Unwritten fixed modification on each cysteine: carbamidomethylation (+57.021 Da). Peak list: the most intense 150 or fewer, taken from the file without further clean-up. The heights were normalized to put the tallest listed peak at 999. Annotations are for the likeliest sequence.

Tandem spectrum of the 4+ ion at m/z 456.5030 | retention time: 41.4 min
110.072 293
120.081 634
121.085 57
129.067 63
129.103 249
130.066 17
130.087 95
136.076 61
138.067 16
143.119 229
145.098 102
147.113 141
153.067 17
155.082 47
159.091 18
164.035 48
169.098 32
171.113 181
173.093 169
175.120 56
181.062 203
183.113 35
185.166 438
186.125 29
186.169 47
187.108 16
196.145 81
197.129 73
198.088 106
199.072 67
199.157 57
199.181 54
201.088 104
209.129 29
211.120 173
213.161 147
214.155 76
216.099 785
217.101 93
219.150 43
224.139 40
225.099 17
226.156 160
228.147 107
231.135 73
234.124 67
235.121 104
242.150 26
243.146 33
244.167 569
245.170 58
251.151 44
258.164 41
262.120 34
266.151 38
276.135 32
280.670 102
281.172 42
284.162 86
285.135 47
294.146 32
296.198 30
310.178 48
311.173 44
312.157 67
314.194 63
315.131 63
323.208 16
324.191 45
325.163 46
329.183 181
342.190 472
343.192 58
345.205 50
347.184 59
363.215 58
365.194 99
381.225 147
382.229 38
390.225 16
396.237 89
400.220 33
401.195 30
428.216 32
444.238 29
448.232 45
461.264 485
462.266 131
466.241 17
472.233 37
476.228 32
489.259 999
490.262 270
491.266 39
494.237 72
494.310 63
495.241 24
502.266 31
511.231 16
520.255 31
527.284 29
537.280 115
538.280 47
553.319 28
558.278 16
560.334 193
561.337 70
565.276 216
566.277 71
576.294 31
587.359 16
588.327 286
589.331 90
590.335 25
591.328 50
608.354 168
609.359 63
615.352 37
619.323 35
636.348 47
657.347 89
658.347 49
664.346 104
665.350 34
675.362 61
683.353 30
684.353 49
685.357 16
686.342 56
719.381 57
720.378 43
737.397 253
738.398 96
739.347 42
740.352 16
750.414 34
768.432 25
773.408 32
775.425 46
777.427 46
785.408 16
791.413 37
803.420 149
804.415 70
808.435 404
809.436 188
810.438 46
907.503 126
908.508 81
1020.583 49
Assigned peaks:
mz,ion
147.113,y1 +K
244.167,y2 +P
381.225,y3 +H
494.310,y4 +L
608.354,y5 +N
737.397,y6 +E
808.435,y7 +A
907.503,y8 +V
1020.583,y9 +I
527.284,b14+++
129.103,y1-H2O
130.087,y1-NH3
226.156,y2-H2O
363.215,y3-H2O
591.328,y5-NH3
719.381,y6-H2O
791.413,y7-NH3
311.173,internal-SQI-H2O
315.131,internal-AEN
329.183,internal-SQI
365.194,internal-NLH
428.216,internal-AENL
494.237,internal-ENLH
110.072,imm(H)
120.081,imm(F)
121.085,imm(F) M+1
245.170,y2 M+1
382.229,y3 M+1
495.241,internal-ENLH M+1
609.359,y5 M+1
720.378,y6-H2O M+1
738.398,y6 M+1
809.436,y7 M+1
810.438,y7 M+2
908.508,y8 M+1
Best candidate: [Acetyl]-GKNFVSQIVAENLHPK
Conf.: fairly high
Also possible: none close
Modifications: acetylation on the N-terminus
Chemical formula: C82H131N23O24
Calculated mass: 1821.9737 Da
Matched intensity: 32%
Backbone bonds with an ion: 9 of 15
Measured neutral mass: 1821.983 Da

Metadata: Sample: Homo sapiens. Fragmented using HCD.